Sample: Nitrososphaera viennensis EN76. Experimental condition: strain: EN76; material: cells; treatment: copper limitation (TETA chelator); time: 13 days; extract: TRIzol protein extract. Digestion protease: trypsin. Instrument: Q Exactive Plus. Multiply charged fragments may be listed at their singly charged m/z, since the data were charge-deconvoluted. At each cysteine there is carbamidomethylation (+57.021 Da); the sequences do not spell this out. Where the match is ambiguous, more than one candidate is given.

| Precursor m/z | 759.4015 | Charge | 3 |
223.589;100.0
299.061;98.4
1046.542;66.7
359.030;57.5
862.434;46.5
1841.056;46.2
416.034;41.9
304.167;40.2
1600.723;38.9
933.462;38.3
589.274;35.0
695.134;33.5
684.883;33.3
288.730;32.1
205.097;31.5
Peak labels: 862.43 [y9], 933.46 [y10], 1046.54 [y11], 205.10 [b2], 304.17 [b3]
Top candidate: GFVELWGLQSIIANSVADTAGK
Conf.: 60%
Not ruled out: something unlisted (prob. 40%)